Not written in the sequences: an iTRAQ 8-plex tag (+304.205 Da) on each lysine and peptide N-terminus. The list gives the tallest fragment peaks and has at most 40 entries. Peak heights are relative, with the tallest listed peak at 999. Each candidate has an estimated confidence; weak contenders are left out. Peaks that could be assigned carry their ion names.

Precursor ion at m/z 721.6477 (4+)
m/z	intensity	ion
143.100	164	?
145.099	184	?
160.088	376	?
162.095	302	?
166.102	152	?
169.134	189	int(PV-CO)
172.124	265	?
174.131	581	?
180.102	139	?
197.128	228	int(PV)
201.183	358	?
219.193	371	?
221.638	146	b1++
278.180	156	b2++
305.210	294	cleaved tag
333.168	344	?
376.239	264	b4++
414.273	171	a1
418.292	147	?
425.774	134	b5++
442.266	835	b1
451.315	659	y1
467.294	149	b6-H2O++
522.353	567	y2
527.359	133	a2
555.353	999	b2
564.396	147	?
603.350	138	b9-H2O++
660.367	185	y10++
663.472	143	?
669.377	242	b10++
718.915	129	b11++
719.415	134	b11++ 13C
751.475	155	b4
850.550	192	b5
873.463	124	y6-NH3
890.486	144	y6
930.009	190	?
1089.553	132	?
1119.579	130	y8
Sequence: HIPVVTQGSNVQSLTQD[-18.0106]DGVAK
How sure: 0.45
Other contenders: HIPVVTQGSNVQSLTQDD[-18.0106]GVAK [0.40]; anything else [0.15]
Same sequence; the site is what is uncertain.
From protein: Complement C3 (C3, Q2UVX4); Residues: 385-406; Measured neutral mass: 2882.562 Da

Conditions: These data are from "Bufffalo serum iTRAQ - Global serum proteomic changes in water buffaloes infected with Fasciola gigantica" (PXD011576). The sample was sourced from Bos taurus. Proteolysis was carried out with trypsin. The mass spectrometer used was LTQ Orbitrap, with HCD as the fragmentation method.